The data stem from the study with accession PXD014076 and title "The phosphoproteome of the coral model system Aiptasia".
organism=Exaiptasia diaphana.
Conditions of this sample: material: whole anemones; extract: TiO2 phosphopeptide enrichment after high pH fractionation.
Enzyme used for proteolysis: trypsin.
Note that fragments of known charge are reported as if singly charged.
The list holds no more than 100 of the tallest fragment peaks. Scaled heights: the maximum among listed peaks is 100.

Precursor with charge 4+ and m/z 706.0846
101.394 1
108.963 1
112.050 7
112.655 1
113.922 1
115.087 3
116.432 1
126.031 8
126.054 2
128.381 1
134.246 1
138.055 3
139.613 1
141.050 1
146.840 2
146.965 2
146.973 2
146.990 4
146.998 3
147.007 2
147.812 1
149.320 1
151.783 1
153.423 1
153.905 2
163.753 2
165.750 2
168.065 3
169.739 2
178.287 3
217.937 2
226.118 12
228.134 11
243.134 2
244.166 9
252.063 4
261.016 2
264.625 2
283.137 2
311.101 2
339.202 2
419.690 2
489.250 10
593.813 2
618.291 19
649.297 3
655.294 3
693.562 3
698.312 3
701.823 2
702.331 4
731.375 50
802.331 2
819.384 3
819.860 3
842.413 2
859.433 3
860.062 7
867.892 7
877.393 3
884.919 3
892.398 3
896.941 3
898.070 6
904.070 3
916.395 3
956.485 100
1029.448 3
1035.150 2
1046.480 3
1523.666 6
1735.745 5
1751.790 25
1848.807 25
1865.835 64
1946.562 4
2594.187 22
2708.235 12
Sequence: INNTDKNNN[+0.9840]GKPNPNDNPQLEMNPK
Posterior probability: 60%
Alternatives: INNTDKN[+0.9840]NNGKPNPNDNPQLEMNPK [10%]; INN[+0.9840]TDKNNNGKPNPNDNPQLEMNPK [10%]; INNTDKNN[+0.9840]NGKPNPNDNPQLEMNPK [5%]
Fragment assignments for the leading candidate: 244.17 -> y2 +PK, 489.25 -> y4 +MN, 618.29 -> y5 +E, 731.38 -> y6 +L, 859.43 -> y7 +Q, 956.49 -> y8 +P, 896.94 -> y16²⁺, 2594.19 -> y23, 2708.24 -> y24 +N, 228.13 -> b2 +IN, 1751.79 -> b16, 1865.84 -> b17 +N, 860.06 -> b23³⁺, 842.41 -> y7-NH3, 867.89 -> b16-NH3²⁺, 1848.81 -> b17-NH3, 701.82 -> p-NH3⁴⁺, 226.12 -> int. PQ, 243.13 -> int. LE, 339.20 -> int. PQL